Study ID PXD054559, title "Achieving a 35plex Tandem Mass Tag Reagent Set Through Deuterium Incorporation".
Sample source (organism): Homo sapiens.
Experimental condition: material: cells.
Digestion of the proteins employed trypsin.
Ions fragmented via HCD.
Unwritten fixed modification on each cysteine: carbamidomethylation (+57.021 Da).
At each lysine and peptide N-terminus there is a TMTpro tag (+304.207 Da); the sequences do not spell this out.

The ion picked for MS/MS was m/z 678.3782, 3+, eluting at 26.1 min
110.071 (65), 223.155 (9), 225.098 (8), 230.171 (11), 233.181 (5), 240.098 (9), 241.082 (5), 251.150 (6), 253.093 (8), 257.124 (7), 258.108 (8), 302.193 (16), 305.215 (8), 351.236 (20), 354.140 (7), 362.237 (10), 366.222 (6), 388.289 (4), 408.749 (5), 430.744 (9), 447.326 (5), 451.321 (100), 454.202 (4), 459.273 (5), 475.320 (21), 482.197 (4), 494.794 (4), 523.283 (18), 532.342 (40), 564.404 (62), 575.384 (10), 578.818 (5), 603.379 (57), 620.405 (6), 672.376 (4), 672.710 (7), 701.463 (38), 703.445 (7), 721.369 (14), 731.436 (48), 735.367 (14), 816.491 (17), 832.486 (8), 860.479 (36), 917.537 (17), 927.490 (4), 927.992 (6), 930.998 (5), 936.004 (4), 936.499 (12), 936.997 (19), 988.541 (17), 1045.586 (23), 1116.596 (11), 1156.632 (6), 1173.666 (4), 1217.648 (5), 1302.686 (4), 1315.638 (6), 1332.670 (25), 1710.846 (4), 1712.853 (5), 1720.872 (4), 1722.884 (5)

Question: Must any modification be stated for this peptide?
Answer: None to report.

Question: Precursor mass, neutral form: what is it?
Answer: 2032.113 Da, from (m/z − 1.00728) × 3.

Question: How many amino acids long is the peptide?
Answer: Residues: 14.

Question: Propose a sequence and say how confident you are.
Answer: {"GLGAQEQGATDHIK": 0.99}

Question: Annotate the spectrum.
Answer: 110.071 [H immonium], 223.155 [internal HI-28], 225.098 [internal DH-28], 240.098 [internal QE-18], 251.150 [internal HI], 253.093 [internal DH], 257.124 [internal GAQ], 258.108 [internal QE], 305.215 [cleaved tag], 351.236 [y3^2+], 354.140 [internal TDH], 362.237 [b1], 408.749 [y4^2+], 447.326 [a2], 451.321 [y1], 459.273 [y5^2+], 475.320 [b2], 494.794 [y6^2+], 532.342 [b3], 564.404 [y2], 575.384 [a4], 578.818 [y8-17^2+], 603.379 [b4], 672.376 [precursor-18^3+], 672.710 [precursor-17^3+], 701.463 [y3], 703.445 [a5], 731.436 [b5], 735.367 [b12^2+], 816.491 [y4], 832.486 [a6], 860.479 [b6], 917.537 [y5], 988.541 [b7], 1116.596 [b9], 1156.632 [y8-17], 1173.666 [y8], 1217.648 [b10], 1302.686 [y9], 1315.638 [b11-17], 1332.670 [b11]

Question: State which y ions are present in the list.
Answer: y1, y2, y3, y4, y5, y6, y8 and y9.

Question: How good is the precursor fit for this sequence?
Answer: Error in ppm: -3.5 (calculated m/z 678.3806).